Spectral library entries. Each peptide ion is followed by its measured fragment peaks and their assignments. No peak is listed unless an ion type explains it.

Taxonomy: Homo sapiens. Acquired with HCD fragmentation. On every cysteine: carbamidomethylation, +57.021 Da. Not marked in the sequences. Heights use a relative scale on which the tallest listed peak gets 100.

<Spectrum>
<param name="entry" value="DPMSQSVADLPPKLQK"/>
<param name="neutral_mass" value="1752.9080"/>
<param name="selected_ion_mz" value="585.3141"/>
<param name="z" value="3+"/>
<x>129.103 130.087 147.114 159.114 185.093 187.109 201.106 213.089 216.099 226.157 229.101 258.147 285.122 286.143 303.132 316.133 323.210 326.119 344.130 355.734 373.174 388.258 412.277 413.151 431.161 436.295 444.196 516.355 559.222 564.354 613.407 628.244 646.254 705.905 710.461 727.312 745.322 816.360 823.546 931.389 938.574 1009.612 1195.710</x>
<height>8 4 5 5 17 4 4 14 11 6 4 5 8 4 3 3 15 9 10 13 5 9 5 4 5 6 4 4 4 13 35 7 7 3 100 5 6 5 18 5 8 14 4</height>
<annotation>"y1-H2O" "y1-NH3" "y1" "int. SV-CO" "a2" "int. SV" "int. PM-CO" "b2" "int. SQ" "int. PK" "int. PM" "y2-NH3" "int. SQS-H2O" "int. VAD" "int. SQS" "a3" "int. PPK" "b3-H2O" "b3" "y6^2" "int. SVAD" "y3" "y7^2" "b4-H2O" "b4" "int. LPPK" "int. PMSQ" "y4" "b5" "int. PPKLQ" "y5" "b6-H2O" "b6" "y13^2" "y6" "b7-H2O" "b7" "b8" "y7" "b9" "y8" "y9" "y11"</annotation>
</Spectrum>
Confidence: almost certain

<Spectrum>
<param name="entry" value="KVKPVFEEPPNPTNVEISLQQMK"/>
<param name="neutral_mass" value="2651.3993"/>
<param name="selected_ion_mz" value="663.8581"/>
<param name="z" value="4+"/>
<x>120.081 129.102 130.086 147.113 169.133 197.128 201.123 212.102 277.118 309.155 313.150 356.264 389.187 406.211 457.239 517.243 527.801 534.270 576.328 602.284 633.348 647.355 723.389 734.386 789.419 828.488 838.945 839.932 847.468 903.476 903.980 957.537 976.513 1075.572 1189.627</x>
<height>35 37 14 16 12 13 15 16 70 46 20 15 20 18 14 13 22 23 12 14 100 35 16 96 26 13 13 12 66 14 22 42 66 14 35</height>
<annotation>"imm. F" "y1-H2O" "y1-NH3" "y1" "int. PV-CO" "int. PV" "int. IS" "int. PN" "int. FE" "int. PPN" "int. NPT" "b3" "y3-NH3" "y3" "int. SLQQ" "y4-NH3" "b9^2" "y4" "b10^2" "int. PVFEE" "b11^2" "y5" "b13-H2O^2" "y6" "b14^2" "b7" "b15^2" "y15-NH3^2" "y7" "b16^2" "b16^2+i" "b8" "y8" "y9" "y10"</annotation>
</Spectrum>
Confidence: almost certain